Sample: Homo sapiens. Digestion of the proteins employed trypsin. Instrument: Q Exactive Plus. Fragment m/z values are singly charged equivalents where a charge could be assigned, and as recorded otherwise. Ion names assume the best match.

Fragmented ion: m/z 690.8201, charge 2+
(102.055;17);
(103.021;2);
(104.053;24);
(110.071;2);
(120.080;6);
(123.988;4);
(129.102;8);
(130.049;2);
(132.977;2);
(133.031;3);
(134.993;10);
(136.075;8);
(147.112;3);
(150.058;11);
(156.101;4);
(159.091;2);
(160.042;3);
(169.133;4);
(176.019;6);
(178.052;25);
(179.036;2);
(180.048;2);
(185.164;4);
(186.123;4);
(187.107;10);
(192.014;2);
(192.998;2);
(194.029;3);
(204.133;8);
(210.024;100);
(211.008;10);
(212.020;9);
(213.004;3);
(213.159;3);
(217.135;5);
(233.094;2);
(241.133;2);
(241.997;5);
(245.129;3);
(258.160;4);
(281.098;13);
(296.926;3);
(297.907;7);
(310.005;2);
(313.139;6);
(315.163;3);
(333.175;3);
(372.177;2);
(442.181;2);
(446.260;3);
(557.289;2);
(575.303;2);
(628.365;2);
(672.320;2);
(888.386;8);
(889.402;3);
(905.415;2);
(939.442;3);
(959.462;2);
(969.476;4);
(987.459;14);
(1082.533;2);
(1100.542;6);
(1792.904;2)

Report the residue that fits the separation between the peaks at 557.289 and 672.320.
Delta = 115.031; match: aspartate (D) (residue mass 115.027).

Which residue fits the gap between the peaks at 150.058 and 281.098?
The difference is 131.040, which corresponds to methionine (M), residue mass 131.040.

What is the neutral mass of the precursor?
From (m/z − 1.00728) × 2 we get 1379.626 Da.

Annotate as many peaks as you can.
102.055	imm E
104.053	imm M
150.058	y1
186.123	b2
281.098	y2
372.177	internal IEE
557.289	b5
672.320	b6
888.386	b8
959.462	a9
987.459	b9
1082.533	b10-H2O
1100.542	b10

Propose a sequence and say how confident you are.
GKIEEDSEVLMM (0.99)